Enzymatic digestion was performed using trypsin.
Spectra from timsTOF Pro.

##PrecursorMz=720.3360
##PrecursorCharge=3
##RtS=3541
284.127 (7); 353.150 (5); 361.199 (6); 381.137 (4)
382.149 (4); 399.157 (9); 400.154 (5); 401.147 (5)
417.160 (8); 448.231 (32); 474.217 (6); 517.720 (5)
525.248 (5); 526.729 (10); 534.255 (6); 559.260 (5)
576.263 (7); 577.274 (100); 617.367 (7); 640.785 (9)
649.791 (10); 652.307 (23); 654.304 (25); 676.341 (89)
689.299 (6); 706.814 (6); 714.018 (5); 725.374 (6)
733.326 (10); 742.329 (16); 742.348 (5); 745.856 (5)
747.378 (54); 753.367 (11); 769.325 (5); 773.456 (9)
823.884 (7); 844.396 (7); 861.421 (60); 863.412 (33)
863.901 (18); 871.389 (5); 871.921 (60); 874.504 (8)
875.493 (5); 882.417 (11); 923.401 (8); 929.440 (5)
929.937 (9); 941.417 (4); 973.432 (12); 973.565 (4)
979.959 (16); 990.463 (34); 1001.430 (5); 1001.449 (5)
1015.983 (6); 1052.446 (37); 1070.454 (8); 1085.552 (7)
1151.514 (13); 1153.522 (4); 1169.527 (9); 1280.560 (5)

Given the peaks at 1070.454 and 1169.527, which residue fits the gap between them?
Measured gap 99.073 versus residue mass 99.068: a match to valine (V).

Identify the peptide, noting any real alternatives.
1. EATDPRPC(pam)EVENAVESWR: confident

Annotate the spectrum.
y2 (361.199); y3 (448.231); y4 (577.274); y5 (676.341); y6 (747.378); y7 (861.421); y8 (990.463); y14²⁺ (871.921); y15²⁺ (929.440); y16²⁺ (979.959); b4 (417.160); b8 (941.417); b9 (1070.454); b10 (1169.527); b11²⁺ (649.791); b12²⁺ (706.814); b13²⁺ (742.329); y4-H2O (559.260); y7-NH3 (844.396); y8-NH3 (973.432); y14-NH3²⁺ (863.412); b3-H2O (284.127); b4-H2O (399.157); b6-H2O (652.307); b8-H2O (923.401); b9-H2O (1052.446); b9-H2O²⁺ (526.729); b10-H2O (1151.514); b10-H2O²⁺ (576.263); b11-H2O (1280.560); b11-H2O²⁺ (640.785); b13-H2O²⁺ (733.326); internal PC(pam)E (401.147); internal PRPC(pam)E (654.304); y15²⁺+i (929.937)

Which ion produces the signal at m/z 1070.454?
m/z 1070.454, ion b9, the first 9 residues (EATDPRPCE), charge 1+.

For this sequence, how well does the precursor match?
Theoretical m/z = 720.3323, thus error = +5.2 ppm.